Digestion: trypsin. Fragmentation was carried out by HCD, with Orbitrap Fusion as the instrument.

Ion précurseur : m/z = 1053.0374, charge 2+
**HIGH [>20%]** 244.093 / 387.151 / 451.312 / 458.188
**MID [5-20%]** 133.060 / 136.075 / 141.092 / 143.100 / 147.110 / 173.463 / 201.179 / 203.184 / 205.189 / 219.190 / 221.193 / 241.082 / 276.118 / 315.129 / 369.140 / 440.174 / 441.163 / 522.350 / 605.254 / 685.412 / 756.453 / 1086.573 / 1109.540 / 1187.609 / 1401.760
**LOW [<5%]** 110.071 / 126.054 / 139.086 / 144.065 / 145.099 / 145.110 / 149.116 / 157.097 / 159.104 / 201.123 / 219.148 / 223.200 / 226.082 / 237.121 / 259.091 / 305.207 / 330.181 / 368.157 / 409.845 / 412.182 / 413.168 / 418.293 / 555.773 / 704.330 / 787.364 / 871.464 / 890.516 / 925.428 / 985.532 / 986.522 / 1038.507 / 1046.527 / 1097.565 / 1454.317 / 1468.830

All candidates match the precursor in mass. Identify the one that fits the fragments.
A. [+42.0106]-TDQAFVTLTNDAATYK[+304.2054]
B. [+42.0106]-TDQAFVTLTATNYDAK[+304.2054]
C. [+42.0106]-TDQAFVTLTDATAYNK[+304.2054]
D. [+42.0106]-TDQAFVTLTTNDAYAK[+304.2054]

The peptide is [+42.0106]-TDQAFVTLTTNDAYAK[+304.2054] (D). A count of matched b and y ions gives 10 for A, 11 for B, 10 for C and 14 for D.

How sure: 99%
Fragment annotation:
y1	451.31
y2	522.35
y3	685.41
y4	756.45
y6	985.53
y7	1086.57
y8	1187.61
y10	1401.76
b1	144.07
b2	259.09
b3	387.15
b4	458.19
b5	605.25
b6	704.33
b2-H2O	241.08
b3-H2O	369.14
b4-H2O	440.17
b4-NH3	441.16
b7-H2O	787.36
internal-VT	201.12
internal-DQ	244.09
internal-DQA	315.13
Imm-Y	136.08